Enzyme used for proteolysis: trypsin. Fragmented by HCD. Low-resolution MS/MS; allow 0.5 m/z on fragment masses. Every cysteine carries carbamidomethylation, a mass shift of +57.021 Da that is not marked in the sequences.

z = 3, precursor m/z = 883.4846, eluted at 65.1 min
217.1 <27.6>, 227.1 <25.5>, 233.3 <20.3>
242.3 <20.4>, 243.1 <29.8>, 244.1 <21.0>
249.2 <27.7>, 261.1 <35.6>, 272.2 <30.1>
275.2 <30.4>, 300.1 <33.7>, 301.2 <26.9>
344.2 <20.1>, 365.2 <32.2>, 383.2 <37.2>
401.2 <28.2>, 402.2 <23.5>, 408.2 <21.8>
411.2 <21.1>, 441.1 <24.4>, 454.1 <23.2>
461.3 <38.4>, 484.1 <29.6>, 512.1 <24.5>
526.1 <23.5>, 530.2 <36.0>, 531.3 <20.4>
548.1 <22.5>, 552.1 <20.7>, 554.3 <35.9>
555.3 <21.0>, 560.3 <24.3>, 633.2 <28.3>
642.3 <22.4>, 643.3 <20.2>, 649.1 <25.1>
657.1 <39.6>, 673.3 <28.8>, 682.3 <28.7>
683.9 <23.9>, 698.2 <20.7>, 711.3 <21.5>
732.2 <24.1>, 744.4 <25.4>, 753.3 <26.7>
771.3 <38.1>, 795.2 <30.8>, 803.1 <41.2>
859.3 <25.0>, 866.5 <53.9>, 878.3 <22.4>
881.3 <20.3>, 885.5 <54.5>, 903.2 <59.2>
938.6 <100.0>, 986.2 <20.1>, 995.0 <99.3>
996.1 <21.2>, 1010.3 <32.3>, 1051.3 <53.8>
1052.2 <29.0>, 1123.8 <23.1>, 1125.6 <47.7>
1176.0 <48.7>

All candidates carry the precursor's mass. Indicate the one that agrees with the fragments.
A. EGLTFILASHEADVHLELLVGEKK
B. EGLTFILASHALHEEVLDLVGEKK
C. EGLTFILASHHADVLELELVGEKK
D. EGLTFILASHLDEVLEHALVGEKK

Choice D (EGLTFILASHLDEVLEHALVGEKK).

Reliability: very strong
Ions assigned: a3 = 272.2; y2 = 275.2; b3 = 300.1; b4-H2O = 383.2; b4 = 401.2; y4 = 461.3; b5 = 548.1; y5 = 560.3; y6 = 673.3; y7 = 744.4; y15^2 = 859.3; y8 = 881.3; y18^2 = 995.0; y9 = 1010.3; y19^2 = 1051.3; y10 = 1123.8